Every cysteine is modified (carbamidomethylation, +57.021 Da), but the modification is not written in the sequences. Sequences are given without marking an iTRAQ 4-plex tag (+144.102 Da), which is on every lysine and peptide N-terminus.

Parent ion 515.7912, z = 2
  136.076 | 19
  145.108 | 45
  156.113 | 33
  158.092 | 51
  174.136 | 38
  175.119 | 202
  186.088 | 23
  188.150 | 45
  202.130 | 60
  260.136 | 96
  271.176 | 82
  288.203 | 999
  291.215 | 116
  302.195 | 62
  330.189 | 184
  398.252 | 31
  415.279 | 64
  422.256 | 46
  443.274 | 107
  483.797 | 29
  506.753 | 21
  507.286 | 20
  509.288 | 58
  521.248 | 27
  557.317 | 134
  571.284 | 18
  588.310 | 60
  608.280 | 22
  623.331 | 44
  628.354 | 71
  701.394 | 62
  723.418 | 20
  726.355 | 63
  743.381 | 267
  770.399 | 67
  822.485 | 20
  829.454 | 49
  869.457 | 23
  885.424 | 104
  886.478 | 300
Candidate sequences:
- AVGNAADIR	low, 55%
- AVGANADIR	low, 40%
Ions assigned (first sequence): 145.108: intact tag, 158.092: y1-17, 175.119: y1, 186.088: int(NA), 188.150: a1, 271.176: y2-17, 288.203: y2, 557.317: b5, 628.354: b6, 726.355: b7-17, 743.381: b7

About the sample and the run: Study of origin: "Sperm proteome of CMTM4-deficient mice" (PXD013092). This sample is of Mus musculus origin. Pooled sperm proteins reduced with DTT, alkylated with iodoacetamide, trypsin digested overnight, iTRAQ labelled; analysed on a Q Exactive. The proteins were cleaved with trypsin. The mass spectrometer used for acquisition was Q Exactive.